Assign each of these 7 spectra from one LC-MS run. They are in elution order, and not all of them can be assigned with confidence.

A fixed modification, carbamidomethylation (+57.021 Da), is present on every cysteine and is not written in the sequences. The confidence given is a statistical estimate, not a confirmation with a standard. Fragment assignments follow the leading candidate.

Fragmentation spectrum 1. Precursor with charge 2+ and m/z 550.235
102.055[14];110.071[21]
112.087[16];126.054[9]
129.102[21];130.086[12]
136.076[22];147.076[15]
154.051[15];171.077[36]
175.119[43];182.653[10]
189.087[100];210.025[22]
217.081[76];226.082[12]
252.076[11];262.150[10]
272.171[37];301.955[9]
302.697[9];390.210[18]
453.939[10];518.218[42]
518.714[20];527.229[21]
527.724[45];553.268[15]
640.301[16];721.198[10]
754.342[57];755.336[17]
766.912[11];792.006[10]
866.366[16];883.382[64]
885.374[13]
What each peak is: [(175.119, "y1"), (262.150, "y2"), (390.210, "y3"), (553.268, "y4"), (640.301, "y5"), (754.342, "y6"), (883.382, "y7"), (217.081, "b2"), (866.366, "y7-NH3"), (189.087, "a2"), (102.055, "imm. E"), (112.087, "imm. R-NH3"), (136.076, "imm. Y")]
Call: SQ[+0.9840]ENSYQSR, firm
Elemental formula: C43H66N14O20
Monoisotopic mass: 1098.4578 Da

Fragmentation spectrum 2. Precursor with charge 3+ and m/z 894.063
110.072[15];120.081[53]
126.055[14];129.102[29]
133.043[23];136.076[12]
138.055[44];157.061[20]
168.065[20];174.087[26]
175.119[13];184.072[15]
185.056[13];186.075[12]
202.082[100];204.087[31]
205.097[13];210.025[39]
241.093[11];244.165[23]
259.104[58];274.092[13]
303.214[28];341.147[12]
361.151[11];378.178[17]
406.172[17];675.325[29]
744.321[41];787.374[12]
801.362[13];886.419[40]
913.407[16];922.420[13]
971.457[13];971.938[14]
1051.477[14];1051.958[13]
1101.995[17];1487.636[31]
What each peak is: [(303.214, "y2"), (675.325, "y5"), (886.419, "y7"), (1487.636, "y12"), (744.321, "y12++"), (971.457, "y16++"), (1101.995, "y18++"), (202.082, "b2"), (259.104, "b3"), (406.172, "b4"), (129.102, "y1-H2O"), (913.407, "y15-NH3++"), (184.072, "b2-H2O"), (185.056, "b2-NH3"), (241.093, "b3-H2O"), (174.087, "a2"), (378.178, "a4"), (205.097, "GF internal"), (341.147, "PDQ internal"), (361.151, "TCV internal"), (120.081, "imm. F"), (133.043, "imm. C(cam)")]
Call: NSGFATCVQNLPDQCTPNPCDRK as its M+1 isotope, good
Elemental formula: C108H171N35O39S3
Monoisotopic mass: 2678.1636 Da

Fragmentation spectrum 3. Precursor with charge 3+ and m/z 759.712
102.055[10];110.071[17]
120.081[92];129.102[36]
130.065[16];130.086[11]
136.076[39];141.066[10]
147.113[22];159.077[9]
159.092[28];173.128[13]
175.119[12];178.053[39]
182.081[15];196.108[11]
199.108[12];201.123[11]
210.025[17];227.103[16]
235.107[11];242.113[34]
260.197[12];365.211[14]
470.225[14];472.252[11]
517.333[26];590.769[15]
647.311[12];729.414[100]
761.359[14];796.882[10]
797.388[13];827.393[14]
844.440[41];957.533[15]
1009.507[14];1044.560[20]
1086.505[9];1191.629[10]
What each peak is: [(147.113, "y1"), (260.197, "y2"), (517.333, "y5"), (729.414, "y7"), (365.211, "y7++"), (844.440, "y8"), (957.533, "y9"), (1044.560, "y10"), (1191.629, "y11"), (1009.507, "y19++"), (159.077, "b2"), (1086.505, "b11"), (129.102, "y1-H2O"), (130.086, "y1-NH3"), (141.066, "b2-H2O"), (242.113, "b3-H2O"), (173.128, "SL-CO internal"), (199.108, "TP internal"), (201.123, "SL internal"), (227.103, "PE internal"), (235.107, "FS internal"), (470.225, "PDTGV internal"), (102.055, "imm. E"), (120.081, "imm. F")]
Call: GTTPESNKDGVFSLDPDTGVIK, good
Elemental formula: C98H157N25O37
Monoisotopic mass: 2276.1172 Da

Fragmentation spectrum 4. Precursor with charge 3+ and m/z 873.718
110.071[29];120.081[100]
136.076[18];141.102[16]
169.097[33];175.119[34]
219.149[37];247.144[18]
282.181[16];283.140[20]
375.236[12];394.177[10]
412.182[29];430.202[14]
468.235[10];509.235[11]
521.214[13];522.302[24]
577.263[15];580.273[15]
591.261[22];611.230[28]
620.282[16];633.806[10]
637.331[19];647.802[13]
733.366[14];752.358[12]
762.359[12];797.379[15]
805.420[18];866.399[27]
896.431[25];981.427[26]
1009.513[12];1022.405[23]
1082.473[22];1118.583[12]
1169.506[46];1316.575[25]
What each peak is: [(175.119, "y1"), (375.236, "y3"), (522.302, "y4"), (637.331, "y5"), (752.358, "y6"), (866.399, "y7"), (981.427, "y8"), (1082.473, "y9"), (1169.506, "y10"), (1316.575, "y11"), (247.144, "b2"), (394.177, "b3"), (611.230, "b5"), (1022.405, "b9"), (219.149, "a2"), (141.102, "PA-CO internal"), (169.097, "PA internal"), (282.181, "PAL internal"), (283.140, "PGQ internal"), (412.182, "PGQE internal"), (509.235, "PGQEP internal"), (580.273, "PGQEPA internal"), (120.081, "imm. F")]
Call: VFM[+15.9949]GCPGQEPALFSTDNDDFTVR, firm
Elemental formula: C113H167N29O39S2
Monoisotopic mass: 2618.1417 Da

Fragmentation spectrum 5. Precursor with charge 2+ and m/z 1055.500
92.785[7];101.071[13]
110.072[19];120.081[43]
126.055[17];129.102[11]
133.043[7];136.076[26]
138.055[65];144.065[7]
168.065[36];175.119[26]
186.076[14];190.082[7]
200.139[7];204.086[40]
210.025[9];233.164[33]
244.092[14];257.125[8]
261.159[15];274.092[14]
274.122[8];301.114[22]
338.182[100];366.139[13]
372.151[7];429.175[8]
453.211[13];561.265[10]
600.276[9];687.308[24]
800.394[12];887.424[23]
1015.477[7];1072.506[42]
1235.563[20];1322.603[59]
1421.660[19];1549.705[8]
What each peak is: [(175.119, "y1"), (338.182, "y2"), (453.211, "y3"), (600.276, "y4"), (687.308, "y5"), (800.394, "y6"), (887.424, "y7"), (1015.477, "y8"), (1072.506, "y9"), (1235.563, "y10"), (1322.603, "y11"), (1421.660, "y12"), (1549.705, "y13"), (261.159, "b2"), (561.265, "b5"), (233.164, "a2"), (244.092, "N[+0.9840]Q internal"), (257.125, "QQ internal"), (301.114, "GN[+0.9840]Q internal"), (372.151, "N[+0.9840]QQ internal"), (429.175, "GN[+0.9840]QQ internal"), (101.071, "imm. Q"), (120.081, "imm. F"), (136.076, "imm. Y")]
Call: FLGN[+0.9840]QQVSYGQSLSFDYR, tentative; FLGNQ[+0.9840]QVSYGQSLSFDYR, tentative

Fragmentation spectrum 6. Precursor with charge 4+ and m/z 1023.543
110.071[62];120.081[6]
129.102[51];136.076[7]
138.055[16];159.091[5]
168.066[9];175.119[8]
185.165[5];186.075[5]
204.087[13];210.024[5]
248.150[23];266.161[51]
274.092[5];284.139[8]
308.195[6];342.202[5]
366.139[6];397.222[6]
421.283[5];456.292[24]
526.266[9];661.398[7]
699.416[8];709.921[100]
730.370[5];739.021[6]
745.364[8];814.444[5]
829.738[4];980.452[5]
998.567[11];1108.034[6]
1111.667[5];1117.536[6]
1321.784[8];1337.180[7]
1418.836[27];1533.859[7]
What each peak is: [(175.119, "y1"), (456.292, "y4"), (699.416, "y6"), (814.444, "y7"), (998.567, "y9"), (1321.784, "y12"), (661.398, "y12++"), (1418.836, "y13"), (709.921, "y13++"), (1533.859, "y14"), (266.161, "b2"), (730.370, "b12++"), (1337.180, "b23++"), (248.150, "b2-H2O"), (1108.034, "b19-H2O++"), (284.139, "PW internal"), (308.195, "PPL internal"), (342.202, "LLD internal"), (397.222, "PWL internal"), (421.283, "PPLI internal"), (526.266, "PWLE internal"), (110.071, "imm. H"), (136.076, "imm. Y"), (159.091, "imm. W")]
Call: HKPWLEPTYHGIVTENDNTVLLDPPLIALDKDAPLR, good
Elemental formula: C187H292N48O55
Monoisotopic mass: 4090.1528 Da

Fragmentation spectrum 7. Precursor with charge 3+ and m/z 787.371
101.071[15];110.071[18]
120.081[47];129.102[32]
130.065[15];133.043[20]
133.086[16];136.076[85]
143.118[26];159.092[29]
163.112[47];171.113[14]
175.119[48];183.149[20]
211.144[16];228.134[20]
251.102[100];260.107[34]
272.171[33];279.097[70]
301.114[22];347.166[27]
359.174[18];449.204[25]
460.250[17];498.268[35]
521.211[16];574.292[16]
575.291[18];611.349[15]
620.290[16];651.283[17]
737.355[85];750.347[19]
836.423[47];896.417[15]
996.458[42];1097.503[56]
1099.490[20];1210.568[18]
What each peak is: [(175.119, "y1"), (347.166, "y3"), (460.250, "y4"), (574.292, "y5"), (737.355, "y6"), (836.423, "y7"), (996.458, "y8"), (1097.503, "y9"), (279.097, "b2"), (449.204, "b4"), (651.283, "b6"), (750.347, "b7"), (251.102, "a2"), (143.118, "IG-CO internal"), (171.113, "IG internal"), (228.134, "NL internal"), (260.107, "CV internal"), (301.114, "DGQ internal"), (359.174, "GMAV internal"), (101.071, "imm. Q"), (133.043, "imm. C(cam)"), (136.076, "imm. Y"), (575.291, "y5 isotope")]
Call: DYIGMAVVDGQLTCVYNLGDR as its M+1 isotope, fair; DYIGMAVVDGQ[+0.9840]LTCVYNLGDR, speculative

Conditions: Sampled organism(s): Homo sapiens. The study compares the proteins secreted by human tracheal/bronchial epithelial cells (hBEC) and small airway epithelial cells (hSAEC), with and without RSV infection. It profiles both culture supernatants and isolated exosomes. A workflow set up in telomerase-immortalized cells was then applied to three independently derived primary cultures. The protein sample was treated with trypsin for digestion. Fragmentation method: HCD.